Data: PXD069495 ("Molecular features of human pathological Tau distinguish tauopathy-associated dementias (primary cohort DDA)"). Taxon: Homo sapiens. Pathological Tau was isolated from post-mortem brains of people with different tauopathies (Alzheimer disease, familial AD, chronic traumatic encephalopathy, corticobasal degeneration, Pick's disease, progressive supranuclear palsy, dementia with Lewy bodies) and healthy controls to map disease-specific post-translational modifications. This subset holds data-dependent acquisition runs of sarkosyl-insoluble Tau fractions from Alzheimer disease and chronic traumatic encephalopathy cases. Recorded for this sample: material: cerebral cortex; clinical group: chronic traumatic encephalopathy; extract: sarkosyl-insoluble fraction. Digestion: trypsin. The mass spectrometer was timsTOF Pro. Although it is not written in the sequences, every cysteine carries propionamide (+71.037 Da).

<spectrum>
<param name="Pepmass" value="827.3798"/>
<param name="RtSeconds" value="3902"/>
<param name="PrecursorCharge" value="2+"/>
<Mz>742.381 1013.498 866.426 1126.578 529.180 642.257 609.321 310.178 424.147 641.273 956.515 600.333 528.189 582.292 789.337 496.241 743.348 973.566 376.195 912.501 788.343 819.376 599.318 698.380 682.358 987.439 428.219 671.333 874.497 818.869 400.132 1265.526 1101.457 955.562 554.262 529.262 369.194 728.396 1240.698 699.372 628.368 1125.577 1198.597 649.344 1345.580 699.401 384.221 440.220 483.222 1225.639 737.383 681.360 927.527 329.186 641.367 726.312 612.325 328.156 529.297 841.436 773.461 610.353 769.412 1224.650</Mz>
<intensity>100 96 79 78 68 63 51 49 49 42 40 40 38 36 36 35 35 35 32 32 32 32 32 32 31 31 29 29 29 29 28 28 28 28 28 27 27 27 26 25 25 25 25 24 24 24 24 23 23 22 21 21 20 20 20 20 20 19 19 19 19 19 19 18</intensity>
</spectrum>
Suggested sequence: QNCE[Dehydrated]LFEQLGEYK
How sure: 0.90
Formula: C73H108N18O24S
Precursor mass error: -3.3 ppm
Cleavages seen: 7 of 12
Source protein: Albumin (ALB, P02768)
Position in protein: 414-426
Taxon: Homo sapiens
Precursor neutral mass: 1652.745 Da
Order taken from the database: Q1-E4, G10-E11, Y12-K13
Identified fragments:
y2	310.178
y6(2+)	369.194
b3-NH3	400.132
y4	496.241
b4	528.189
y5	609.321
b5	641.273
y6	737.383
b6	788.343
precursor-NH3(2+)	818.869
precursor-NH3(2+) M+1	819.376
y7	866.426
y8	1013.498
y9	1126.578